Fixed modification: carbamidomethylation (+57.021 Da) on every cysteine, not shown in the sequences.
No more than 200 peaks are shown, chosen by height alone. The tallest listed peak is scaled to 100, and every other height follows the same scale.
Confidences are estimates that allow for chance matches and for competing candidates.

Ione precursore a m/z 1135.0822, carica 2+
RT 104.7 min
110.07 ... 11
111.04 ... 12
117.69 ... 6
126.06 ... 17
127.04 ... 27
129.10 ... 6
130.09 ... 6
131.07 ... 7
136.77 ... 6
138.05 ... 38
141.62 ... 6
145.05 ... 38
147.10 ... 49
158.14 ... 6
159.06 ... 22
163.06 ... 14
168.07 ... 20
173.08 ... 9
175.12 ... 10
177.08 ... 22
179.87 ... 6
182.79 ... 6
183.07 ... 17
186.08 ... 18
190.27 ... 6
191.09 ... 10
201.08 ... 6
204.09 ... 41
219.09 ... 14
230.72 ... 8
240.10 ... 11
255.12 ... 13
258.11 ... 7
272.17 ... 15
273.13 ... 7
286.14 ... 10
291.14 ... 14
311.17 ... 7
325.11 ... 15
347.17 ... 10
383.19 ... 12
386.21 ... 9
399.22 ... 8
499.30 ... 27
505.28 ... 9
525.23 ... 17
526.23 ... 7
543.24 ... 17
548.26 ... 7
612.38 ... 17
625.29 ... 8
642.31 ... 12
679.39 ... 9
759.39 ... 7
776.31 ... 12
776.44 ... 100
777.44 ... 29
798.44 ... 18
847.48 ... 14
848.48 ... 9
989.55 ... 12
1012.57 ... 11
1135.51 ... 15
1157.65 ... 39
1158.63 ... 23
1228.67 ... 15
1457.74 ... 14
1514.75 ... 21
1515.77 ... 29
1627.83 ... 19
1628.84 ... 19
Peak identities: y1 +R (175.12); y2 +P (272.17); y7 (679.39); y8 +P (776.44); y9 +A (847.48); y11 +AA (989.55); y13 +PA (1157.65); y14 +A (1228.67); y17 +GGD (1457.74); y18 +G (1514.75); b2 +EQ (258.11); b5 +VDA (543.24); b6 +V (642.31); b2-18 (240.10); b5-18 (525.23); internal VDA (286.14); internal APAA (311.17); internal DAVL (399.22); internal PPPAAA (505.28); b5-18 M+1 (526.23); y8 M+1 (777.44); y9 M+1 (848.48)
Rank 1: EQVDAVLGGGDAPAAAAPPPAAAPR - very high
Modified residues: none
Intensity explained: 34%
Backbone bonds with an ion: 13 of 24
Organism: Chlamydomonas reinhardtii
Precursor neutral mass: 2268.150 Da
Residues whose order the peaks leave open: E1-Q2, V3-A5, G9-D11, P13-A14, P19-A23

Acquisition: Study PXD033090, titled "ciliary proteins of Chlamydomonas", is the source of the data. Biological source: Chlamydomonas reinhardtii. Experimental condition: strain: 21gr (CC-1690, mt+); genotype: wild type; material: cilia. Proteins were cut into peptides with trypsin. Spectra were acquired by HCD fragmentation; the instrument was Q Exactive HF.